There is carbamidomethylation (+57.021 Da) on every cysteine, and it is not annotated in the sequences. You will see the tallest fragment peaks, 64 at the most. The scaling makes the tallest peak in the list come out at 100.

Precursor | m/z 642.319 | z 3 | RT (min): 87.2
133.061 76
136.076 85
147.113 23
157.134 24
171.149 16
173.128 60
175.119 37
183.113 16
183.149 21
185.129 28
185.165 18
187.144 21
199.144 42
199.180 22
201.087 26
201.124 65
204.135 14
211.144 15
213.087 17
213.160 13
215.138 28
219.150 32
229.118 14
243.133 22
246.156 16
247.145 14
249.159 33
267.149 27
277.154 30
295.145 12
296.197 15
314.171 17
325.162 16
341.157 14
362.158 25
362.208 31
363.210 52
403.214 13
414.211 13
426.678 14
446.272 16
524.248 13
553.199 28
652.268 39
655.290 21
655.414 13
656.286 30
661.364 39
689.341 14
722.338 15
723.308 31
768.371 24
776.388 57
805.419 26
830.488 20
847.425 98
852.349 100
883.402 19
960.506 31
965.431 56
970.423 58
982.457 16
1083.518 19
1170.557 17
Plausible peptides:
1. HDADNVAELIADSQSALR - near certain
Formula: C79H129N25O31; Intensity explained: 31%; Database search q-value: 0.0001; Source protein: Uncharacterized protein (GL50803_0014669, A8B6S6); Organism: Giardia intestinalis; Observed mass: 1923.935 Da; Order taken from the database: H1-N5, S13-Q14, S15-L17
Labelled peaks: y1 175.119; AEL internal 314.171; b7++ 362.158; b8++ 426.678; y4 446.272; b5 553.199; b6 652.268; y6 661.364; b7 723.308; y7 776.388; y8 847.425; b8 852.349; y9 960.506; b9 965.431

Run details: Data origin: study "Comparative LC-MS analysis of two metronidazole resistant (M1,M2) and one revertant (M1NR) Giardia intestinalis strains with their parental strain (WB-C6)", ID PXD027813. Organism(s): Giardia lamblia ATCC 50803. Sample conditions: material: trophozoite cells; medium: TYI-S-33; strain: WB-C6; genotype: parental, metronidazole sensitive. The protease used was trypsin. Spectra were recorded on Q Exactive Plus using HCD fragmentation.